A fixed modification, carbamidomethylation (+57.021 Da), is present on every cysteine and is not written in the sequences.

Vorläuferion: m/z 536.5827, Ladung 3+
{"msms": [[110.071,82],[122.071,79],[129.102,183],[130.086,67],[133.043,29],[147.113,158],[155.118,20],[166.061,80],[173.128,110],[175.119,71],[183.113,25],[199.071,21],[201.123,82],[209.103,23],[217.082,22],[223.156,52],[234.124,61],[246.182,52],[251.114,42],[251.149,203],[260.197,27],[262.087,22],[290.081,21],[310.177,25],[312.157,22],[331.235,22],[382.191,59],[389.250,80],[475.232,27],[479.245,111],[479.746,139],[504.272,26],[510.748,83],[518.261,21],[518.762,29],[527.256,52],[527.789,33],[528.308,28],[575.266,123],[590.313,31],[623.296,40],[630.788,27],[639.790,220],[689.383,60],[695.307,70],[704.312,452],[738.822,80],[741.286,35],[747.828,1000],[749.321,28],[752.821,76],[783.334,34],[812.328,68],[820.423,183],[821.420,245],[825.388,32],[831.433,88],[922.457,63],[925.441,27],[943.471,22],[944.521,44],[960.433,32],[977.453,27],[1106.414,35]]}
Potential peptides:
- LSEEEACREDLTR - 0.99
Mods: only the fixed ones | Molecular formula: C63H106N20O27S | Theoretical neutral mass: 1606.7257 Da | Mass error: +0.4 ppm | Explained intensity: 47% | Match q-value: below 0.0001 | Stretches of unproven order: C7-E9, L11-T12
Marked peaks: 175.12: y1; 389.25: y3; 504.27: y4; 475.23: y7++; 510.75: y8++; 575.27: y9++; 639.79: y10++; 704.31: y11++; 747.83: y12++; 201.12: b2; 630.79: y10-H2O++; 695.31: y11-H2O++; 738.82: y12-H2O++; 183.11: b2-H2O; 312.16: b3-H2O; 173.13: a2; 199.07: int SE-H2O; 217.08: int SE; 133.04: C(cam) immonium
Probably co-isolated: LHMVTNEVK (2+, m/z 535.79): 147.11: y1; 246.18: y2; 251.15: b2; 382.19: b3; 590.31: y5; 689.38: y6; 820.42: y7; 825.39: b7

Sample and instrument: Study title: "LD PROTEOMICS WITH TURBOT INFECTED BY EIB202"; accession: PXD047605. Origin (species): Scophthalmus maximus. Recorded for this sample: material: liver lipid droplets; time: 48 hours post-injection; treatment: PBS injection (control). Digestion enzyme: trypsin. Instrument: Q Exactive HF (fragmentation by HCD).